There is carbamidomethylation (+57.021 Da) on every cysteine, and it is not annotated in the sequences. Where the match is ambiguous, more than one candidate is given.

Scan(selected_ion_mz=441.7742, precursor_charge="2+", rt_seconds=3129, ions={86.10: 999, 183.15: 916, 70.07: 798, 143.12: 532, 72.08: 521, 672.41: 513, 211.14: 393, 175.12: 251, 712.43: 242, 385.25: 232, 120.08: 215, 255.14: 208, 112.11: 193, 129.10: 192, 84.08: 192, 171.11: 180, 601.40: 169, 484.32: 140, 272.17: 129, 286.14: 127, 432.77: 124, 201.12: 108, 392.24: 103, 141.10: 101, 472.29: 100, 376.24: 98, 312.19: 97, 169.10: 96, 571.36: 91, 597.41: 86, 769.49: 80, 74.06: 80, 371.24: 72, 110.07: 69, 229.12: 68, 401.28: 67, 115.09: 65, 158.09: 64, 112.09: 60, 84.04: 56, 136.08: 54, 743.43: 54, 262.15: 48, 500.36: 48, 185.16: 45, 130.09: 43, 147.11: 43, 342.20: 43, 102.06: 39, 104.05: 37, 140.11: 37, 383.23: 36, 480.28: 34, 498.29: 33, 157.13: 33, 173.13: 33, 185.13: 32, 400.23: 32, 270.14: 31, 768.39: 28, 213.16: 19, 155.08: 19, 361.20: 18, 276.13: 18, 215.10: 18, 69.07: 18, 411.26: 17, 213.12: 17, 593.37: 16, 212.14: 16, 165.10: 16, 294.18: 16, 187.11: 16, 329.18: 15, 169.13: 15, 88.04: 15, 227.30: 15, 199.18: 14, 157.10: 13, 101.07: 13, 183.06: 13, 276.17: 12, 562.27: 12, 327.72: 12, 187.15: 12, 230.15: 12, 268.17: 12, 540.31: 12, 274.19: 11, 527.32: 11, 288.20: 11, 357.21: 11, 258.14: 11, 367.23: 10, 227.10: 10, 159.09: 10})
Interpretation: AVDLLVPR
How sure: 99%
Alternatives: none close
Mods: none
Calculated mass: 881.5335 Da
Organism: Myxococcus xanthus
Peak identities:
175.12,y1
272.17,y2
371.24,y3
484.32,y4
597.41,y5
712.43,y6
171.11,b2
286.14,b3
158.09,y1-NH3
255.14,y2-NH3
593.37,b6-H2O
143.12,a2
258.14,a3
432.77,precursor-H2O 2+
185.16,LV-CO internal
187.11,VD-CO internal
201.12,DL-CO internal
213.16,LV internal
215.10,VD internal
229.12,DL internal
342.20,DLL internal
70.07,Imm-P
72.08,Imm-V
86.10,Imm-L/I
88.04,Imm-D
112.09,Imm-R-NH3

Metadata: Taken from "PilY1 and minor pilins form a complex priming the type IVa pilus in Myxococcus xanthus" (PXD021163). Biological source: Myxococcus xanthus DK 1622. For digestion, trypsin was used. These spectra were measured on Q Exactive.